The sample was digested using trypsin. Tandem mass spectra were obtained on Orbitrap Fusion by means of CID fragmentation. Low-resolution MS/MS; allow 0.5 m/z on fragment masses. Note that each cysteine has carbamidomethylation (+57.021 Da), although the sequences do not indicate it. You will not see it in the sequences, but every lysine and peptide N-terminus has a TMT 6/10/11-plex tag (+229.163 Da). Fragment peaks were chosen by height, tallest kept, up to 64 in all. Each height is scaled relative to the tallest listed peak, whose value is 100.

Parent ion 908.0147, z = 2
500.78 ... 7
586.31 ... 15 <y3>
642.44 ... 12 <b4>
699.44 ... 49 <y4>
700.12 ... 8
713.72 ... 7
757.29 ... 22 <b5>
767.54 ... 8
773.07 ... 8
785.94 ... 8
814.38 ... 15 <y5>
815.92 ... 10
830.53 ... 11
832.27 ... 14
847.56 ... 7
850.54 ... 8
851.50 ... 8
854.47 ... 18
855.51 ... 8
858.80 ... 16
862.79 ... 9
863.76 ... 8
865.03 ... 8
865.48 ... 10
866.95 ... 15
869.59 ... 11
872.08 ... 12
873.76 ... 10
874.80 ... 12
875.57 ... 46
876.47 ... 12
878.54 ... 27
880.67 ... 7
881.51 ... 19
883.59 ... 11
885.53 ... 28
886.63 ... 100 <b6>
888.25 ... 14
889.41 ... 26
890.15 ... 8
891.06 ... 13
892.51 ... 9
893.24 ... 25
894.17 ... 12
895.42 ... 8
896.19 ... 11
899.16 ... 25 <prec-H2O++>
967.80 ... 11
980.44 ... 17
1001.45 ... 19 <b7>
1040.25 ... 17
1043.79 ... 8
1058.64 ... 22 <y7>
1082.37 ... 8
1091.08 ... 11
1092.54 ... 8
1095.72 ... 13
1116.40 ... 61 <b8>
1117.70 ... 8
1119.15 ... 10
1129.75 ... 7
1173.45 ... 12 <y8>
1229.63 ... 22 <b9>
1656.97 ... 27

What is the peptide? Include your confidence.
1. GEIIDEDDLPIK [near certain]

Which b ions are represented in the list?
b4, b5, b6, b7, b8 and b9.

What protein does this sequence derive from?
Serine--tRNA ligase (serS, P0A8L3), residues 248 to 259.

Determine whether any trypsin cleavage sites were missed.
Zero missed sites.